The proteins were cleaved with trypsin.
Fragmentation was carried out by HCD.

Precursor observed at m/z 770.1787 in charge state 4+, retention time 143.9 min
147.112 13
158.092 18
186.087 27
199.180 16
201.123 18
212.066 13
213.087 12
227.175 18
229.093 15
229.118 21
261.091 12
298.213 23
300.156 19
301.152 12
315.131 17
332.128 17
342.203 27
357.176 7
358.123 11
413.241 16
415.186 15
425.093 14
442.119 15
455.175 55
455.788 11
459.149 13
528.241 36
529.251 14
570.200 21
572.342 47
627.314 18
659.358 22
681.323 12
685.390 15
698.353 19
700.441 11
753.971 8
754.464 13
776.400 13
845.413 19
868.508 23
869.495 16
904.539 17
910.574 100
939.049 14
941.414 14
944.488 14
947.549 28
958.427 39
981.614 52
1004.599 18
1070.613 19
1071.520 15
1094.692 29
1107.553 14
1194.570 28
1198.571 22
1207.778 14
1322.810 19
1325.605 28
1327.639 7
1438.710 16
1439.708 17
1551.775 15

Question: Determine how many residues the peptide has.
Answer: Residue count: 30.

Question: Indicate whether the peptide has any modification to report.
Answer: Modifications to report: none.

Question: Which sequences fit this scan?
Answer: NAENVVAMELLSATQALDLLAPLKPSAAVK
Estimated probability: 99%

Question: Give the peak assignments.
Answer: 147.112: y1+, 158.092: a2+, 186.087: b2+, 199.180: internal-LL-CO, 201.123: internal-LS, 227.175: internal-LL, 229.118: internal-LD, 261.091: internal-ME, 298.213: internal-LLA, 300.156: internal-ALD, 301.152: internal-ATQ, 315.131: b3+, 332.128: internal-AME, 342.203: y7-NH3++, 413.241: internal-ALDL, 455.788: y9++, 528.241: b5+, 572.342: y6+, 627.314: b6+, 681.323: b7-NH3+, 698.353: b7+, 700.441: y7+, 753.971: y15++, 868.508: y17++, 910.574: y9+, 939.049: y19-NH3++, 941.414: b9-NH3+, 947.549: y19++, 958.427: b9+, 981.614: y10+, 1071.520: b10+, 1094.692: y11+, 1207.778: y12+, 1322.810: y13+
Another precursor seems to contribute: NNDDIAIIIMSYVADHDIFK/3 at m/z 769.71, with 229.093: b2+, 459.149: b4+, 845.413: y7+, 944.488: y8+, 1107.553: y9+, 1438.710: y12+